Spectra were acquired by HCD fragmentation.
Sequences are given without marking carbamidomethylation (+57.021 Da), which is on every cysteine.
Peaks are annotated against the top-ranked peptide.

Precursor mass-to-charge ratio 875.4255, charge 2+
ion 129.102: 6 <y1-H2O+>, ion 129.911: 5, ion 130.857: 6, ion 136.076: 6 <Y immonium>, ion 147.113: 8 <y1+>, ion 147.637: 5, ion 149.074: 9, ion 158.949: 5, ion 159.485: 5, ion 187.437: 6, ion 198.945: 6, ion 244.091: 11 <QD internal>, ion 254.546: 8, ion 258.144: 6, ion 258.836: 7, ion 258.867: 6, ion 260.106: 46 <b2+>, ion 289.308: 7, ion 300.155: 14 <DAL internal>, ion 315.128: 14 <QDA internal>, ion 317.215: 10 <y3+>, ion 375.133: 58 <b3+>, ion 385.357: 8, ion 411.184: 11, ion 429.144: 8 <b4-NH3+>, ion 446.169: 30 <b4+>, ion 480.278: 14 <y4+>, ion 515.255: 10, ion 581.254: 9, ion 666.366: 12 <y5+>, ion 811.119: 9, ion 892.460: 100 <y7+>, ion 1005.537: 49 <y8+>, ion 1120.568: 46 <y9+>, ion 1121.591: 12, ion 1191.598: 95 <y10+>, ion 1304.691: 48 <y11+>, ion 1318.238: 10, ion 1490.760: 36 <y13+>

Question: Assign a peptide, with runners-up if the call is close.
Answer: MQDALADLPEWYGIK, 0.99

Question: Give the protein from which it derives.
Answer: Leucine--tRNA ligase, mitochondrial (LARS2, Q15031), residues 252 to 266.